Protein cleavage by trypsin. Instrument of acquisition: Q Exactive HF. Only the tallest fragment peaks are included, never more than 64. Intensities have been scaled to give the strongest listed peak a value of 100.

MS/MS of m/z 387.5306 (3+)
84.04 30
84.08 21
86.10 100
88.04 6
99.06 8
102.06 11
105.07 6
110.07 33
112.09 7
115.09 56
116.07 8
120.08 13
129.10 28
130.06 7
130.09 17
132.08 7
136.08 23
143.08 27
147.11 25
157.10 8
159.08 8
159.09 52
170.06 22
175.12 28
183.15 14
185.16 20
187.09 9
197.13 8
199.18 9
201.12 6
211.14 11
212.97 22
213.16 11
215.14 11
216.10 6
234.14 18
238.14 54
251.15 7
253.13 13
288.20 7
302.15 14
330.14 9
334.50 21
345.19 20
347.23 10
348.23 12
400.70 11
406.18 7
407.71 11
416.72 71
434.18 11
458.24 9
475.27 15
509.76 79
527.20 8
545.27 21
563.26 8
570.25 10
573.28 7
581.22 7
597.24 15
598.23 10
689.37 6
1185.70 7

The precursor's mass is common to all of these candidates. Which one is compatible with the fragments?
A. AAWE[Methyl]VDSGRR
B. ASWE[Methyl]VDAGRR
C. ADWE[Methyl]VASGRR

AAWE[Methyl]VDSGRR, option A.

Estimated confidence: 90%
Identified fragments:
88.04 → imm(D)
112.09 → imm(R-NH3)
115.09 → a2
143.08 → b2
159.09 → imm(W)
175.12 → y1
238.14 → y4^2+
345.19 → y6^2+
407.71 → y7-H2O^2+
416.72 → y7^2+
458.24 → y4-NH3
475.27 → y4
509.76 → y8^2+
545.27 → y9^2+
573.28 → y5-NH3
689.37 → y6